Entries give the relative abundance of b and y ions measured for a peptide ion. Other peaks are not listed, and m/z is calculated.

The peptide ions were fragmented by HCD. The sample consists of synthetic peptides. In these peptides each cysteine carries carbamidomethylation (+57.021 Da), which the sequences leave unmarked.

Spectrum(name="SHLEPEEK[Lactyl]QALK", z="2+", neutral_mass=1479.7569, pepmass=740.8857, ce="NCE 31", mz_values=[147.113, 225.098, 260.197, 331.234, 338.182, 459.293, 467.225, 507.777, 511.743, 575.772, 659.409, 693.320, 697.370, 788.451, 822.363, 1014.547, 1022.479, 1143.589, 1150.537, 1221.575, 1256.673, 1334.659], intensity_values=[20, 73, 4, 2, 37, 3, 30, 2, 1, 1, 3, 1, 100, 3, 1, 39, 2, 15, 1, 3, 14, 1], assignment=["y(1)", "b(2)", "y(2)", "y(3)", "b(3)", "y(4)", "b(4)", "y(8)++", "b(8)++", "b(9)++", "y(5)", "b(6)", "y(11)++", "y(6)", "b(7)", "y(8)", "b(8)", "y(9)", "b(9)", "b(10)", "y(10)", "b(11)"])

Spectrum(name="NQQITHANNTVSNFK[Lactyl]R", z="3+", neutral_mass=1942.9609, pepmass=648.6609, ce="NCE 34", mz_values=[175.119, 243.109, 371.167, 375.235, 454.223, 484.251, 511.244, 522.303, 561.768, 585.299, 636.346, 680.342, 722.358, 723.378, 730.866, 787.408, 793.395, 822.447, 851.437, 907.438, 923.495, 1021.481, 1037.537, 1122.529, 1151.580, 1222.617, 1359.676, 1460.724], intensity_values=[27, 19, 8, 4, 1, 2, 4, 8, 2, 3, 15, 11, 5, 100, 7, 3, 4, 33, 4, 7, 9, 2, 8, 1, 14, 18, 3, 4], assignment=["y(1)", "b(2)", "b(3)", "y(2)", "b(8)++", "b(4)", "b(9)++", "y(3)", "b(10)++", "b(5)", "y(4)", "y(11)++", "b(6)", "y(5)", "y(12)++", "y(13)++", "b(7)", "y(6)", "y(14)++", "b(8)", "y(7)", "b(9)", "y(8)", "b(10)", "y(9)", "y(10)", "y(11)", "y(12)"])

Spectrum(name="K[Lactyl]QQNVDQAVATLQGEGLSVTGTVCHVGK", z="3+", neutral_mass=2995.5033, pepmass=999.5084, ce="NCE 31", mz_values=[147.113, 204.134, 303.203, 329.182, 393.193, 429.219, 440.262, 457.241, 479.742, 492.741, 542.275, 571.283, 577.794, 628.318, 657.845, 670.352, 684.859, 750.877, 777.400, 785.379, 800.408, 814.907, 841.921, 857.430, 913.437, 970.490, 984.474, 1083.543, 1099.058, 1149.582, 1154.580, 1255.628, 1314.683, 1368.712, 1397.195, 1425.706, 1496.770, 1500.748, 1628.806], intensity_values=[9, 20, 18, 100, 3, 1, 21, 60, 3, 48, 21, 37, 11, 18, 2, 39, 2, 9, 12, 16, 2, 19, 3, 6, 20, 1, 36, 15, 1, 7, 12, 6, 10, 1, 1, 1, 2, 4, 14], assignment=["y(1)", "y(2)", "y(3)", "b(2)", "b(6)++", "y(8)++", "y(4)", "b(3)", "y(9)++", "b(8)++", "b(9)++", "b(4)", "b(10)++", "b(11)++", "y(13)++", "b(5)", "b(12)++", "y(15)++", "b(14)++", "b(6)", "y(7)", "y(16)++", "b(15)++", "y(8)", "b(7)", "b(18)++", "b(8)", "b(9)", "b(21)++", "b(22)++", "b(10)", "b(11)", "y(13)", "b(12)", "b(26)++", "b(27)++", "b(13)", "y(15)", "y(16)"])

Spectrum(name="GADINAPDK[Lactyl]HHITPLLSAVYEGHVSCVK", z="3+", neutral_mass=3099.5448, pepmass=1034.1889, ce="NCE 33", mz_values=[129.066, 147.113, 244.093, 246.181, 357.177, 542.257, 614.789, 721.855, 786.393, 826.923, 962.500, 1091.512, 1341.655, 1442.702], intensity_values=[22, 12, 100, 8, 20, 22, 9, 19, 21, 16, 11, 12, 13, 19], assignment=["b(2)", "y(1)", "b(3)", "y(2)", "b(4)", "b(6)", "b(11)++", "b(13)++", "y(7)", "b(15)++", "b(18)++", "b(10)", "b(12)", "b(13)"])

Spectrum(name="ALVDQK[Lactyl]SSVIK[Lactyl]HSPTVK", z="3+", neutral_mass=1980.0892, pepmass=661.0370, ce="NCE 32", mz_values=[147.113, 185.128, 246.181, 284.197, 334.690, 347.229, 399.224, 444.282, 451.235, 531.314, 540.824, 557.311, 584.340, 627.856, 668.373, 727.914, 791.944, 849.457, 868.489, 898.991, 981.573, 1000.531, 1080.641, 1167.673, 1254.705], intensity_values=[59, 100, 3, 14, 2, 1, 15, 21, 2, 19, 4, 2, 11, 29, 32, 40, 4, 68, 17, 37, 15, 1, 1, 2, 8], assignment=["y(1)", "b(2)", "y(2)", "b(3)", "y(6)++", "y(3)", "b(4)", "y(4)", "b(8)++", "y(5)", "y(9)++", "b(10)++", "y(10)++", "y(11)++", "y(6)", "y(12)++", "y(13)++", "y(14)++", "y(7)", "y(15)++", "y(8)", "b(9)", "y(9)", "y(10)", "y(11)"])

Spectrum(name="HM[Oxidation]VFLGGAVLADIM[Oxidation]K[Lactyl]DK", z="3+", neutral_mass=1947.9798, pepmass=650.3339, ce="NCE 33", mz_values=[147.113, 262.140, 266.123, 285.102, 322.665, 351.176, 361.691, 379.686, 384.170, 415.205, 419.205, 454.723, 462.256, 464.739, 511.265, 521.281, 531.238, 609.291, 644.323, 701.344, 722.375, 758.365, 829.403, 837.402, 844.431, 908.439, 928.471, 1021.523, 1041.555, 1120.592, 1227.619], intensity_values=[6, 5, 1, 7, 4, 11, 2, 11, 5, 10, 1, 2, 20, 4, 2, 3, 12, 21, 10, 4, 19, 45, 100, 44, 38, 60, 52, 32, 2, 4, 2], assignment=["y(1)", "y(2)", "b(4)++", "b(2)", "b(5)++", "b(6)++", "y(5)++", "b(7)++", "b(3)", "b(8)++", "y(6)++", "y(7)++", "y(3)", "b(9)++", "y(8)++", "b(10)++", "b(4)", "y(4)", "b(5)", "b(6)", "y(5)", "b(7)", "b(8)", "y(6)", "b(15)++", "y(7)", "b(9)", "y(8)", "b(10)", "y(9)", "b(12)"])

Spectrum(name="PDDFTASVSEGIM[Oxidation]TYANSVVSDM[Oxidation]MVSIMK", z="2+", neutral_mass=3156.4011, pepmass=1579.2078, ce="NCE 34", mz_values=[147.113, 278.153, 391.237, 478.269], intensity_values=[53, 100, 44, 53], assignment=["y(1)", "y(2)", "y(3)", "y(4)"])

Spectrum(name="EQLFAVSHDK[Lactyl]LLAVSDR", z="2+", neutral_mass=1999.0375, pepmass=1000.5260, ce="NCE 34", mz_values=[175.119, 258.108, 371.193, 377.178, 547.283, 613.330, 660.367, 973.568, 1088.595, 1225.654, 1312.686, 1411.754, 1482.791], intensity_values=[100, 95, 47, 34, 36, 13, 23, 40, 22, 32, 70, 22, 20], assignment=["y(1)", "b(2)", "b(3)", "y(3)", "y(5)", "y(10)++", "y(6)", "y(8)", "y(9)", "y(10)", "y(11)", "y(12)", "y(13)"])

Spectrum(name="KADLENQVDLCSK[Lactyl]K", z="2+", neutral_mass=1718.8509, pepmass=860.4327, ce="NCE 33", mz_values=[147.113, 200.139, 315.166, 428.250, 507.249, 557.293, 671.336, 1013.490, 1126.574], intensity_values=[18, 8, 100, 16, 4, 9, 76, 9, 17], assignment=["y(1)", "b(2)", "b(3)", "b(4)", "b(9)++", "b(5)", "b(6)", "b(9)", "b(10)"])

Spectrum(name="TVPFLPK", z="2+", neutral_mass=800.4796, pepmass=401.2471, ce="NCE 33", mz_values=[147.113, 201.123, 244.166, 298.176, 301.189, 357.250, 504.318, 601.371], intensity_values=[21, 41, 100, 1, 22, 23, 11, 27], assignment=["y(1)", "b(2)", "y(2)", "b(3)", "y(5)++", "y(3)", "y(4)", "y(5)"])

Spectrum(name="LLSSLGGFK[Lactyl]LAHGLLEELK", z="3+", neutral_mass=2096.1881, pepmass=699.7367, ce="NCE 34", mz_values=[147.113, 227.175, 260.197, 314.207, 518.282, 661.888, 792.443, 801.472, 848.985, 892.501, 936.017, 938.531, 1009.568, 1122.652, 1322.768, 1583.879], intensity_values=[60, 100, 43, 23, 22, 21, 62, 39, 23, 43, 60, 31, 65, 51, 31, 24], assignment=["y(1)", "b(2)", "y(2)", "b(3)", "y(4)", "y(11)++", "y(14)++", "y(7)", "y(15)++", "y(16)++", "y(17)++", "y(8)", "y(9)", "y(10)", "y(11)", "y(14)"])